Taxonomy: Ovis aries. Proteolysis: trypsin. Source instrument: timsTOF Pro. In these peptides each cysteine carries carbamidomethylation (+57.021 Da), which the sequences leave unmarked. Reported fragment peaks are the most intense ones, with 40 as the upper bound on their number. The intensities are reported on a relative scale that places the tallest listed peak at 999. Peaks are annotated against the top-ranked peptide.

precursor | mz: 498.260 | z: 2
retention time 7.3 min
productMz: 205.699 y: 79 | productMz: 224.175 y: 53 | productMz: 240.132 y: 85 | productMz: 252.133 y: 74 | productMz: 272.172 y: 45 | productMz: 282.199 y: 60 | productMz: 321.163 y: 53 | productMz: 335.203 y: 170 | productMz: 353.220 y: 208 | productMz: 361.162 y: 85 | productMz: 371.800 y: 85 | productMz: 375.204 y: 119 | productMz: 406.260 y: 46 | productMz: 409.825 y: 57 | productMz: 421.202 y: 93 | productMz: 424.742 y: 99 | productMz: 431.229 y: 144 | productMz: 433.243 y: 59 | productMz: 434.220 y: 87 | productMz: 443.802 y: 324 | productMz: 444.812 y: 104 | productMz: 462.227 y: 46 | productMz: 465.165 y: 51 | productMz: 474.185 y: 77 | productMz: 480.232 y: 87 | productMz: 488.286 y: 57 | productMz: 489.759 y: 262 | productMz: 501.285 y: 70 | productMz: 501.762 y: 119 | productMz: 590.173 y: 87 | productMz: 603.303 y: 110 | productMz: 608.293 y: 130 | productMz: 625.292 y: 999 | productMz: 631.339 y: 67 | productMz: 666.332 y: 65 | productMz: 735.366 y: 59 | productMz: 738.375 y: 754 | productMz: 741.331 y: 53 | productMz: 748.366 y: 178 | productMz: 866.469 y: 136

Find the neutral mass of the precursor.
(m/z − 1.00728) × 2 = 994.505 Da.

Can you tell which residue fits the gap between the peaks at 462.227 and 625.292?
A gap of 163.065 fits tyrosine (Y), residue mass 163.063.

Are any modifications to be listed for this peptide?
None to report.

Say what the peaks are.
462.227 -> y_4; 625.292 -> y_5 +Y; 738.375 -> y_6 +I; 866.469 -> y_7 +K; 240.132 -> b_2-H2O; 353.220 -> b_3-H2O

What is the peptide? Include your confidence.
EKIYSAER
P(correct): 99%
Other contenders: none

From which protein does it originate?
Thioredoxin reductase 1, cytoplasmic (JEQ12_014746, A0A836D836), residues 566 to 573 (shared; other genes: 1).

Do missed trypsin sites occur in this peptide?
1 left uncut: after K2.

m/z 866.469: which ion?
m/z: 866.469 | Ion: y_7 | Description: the last 7 residues (KIYSAER), charge 1+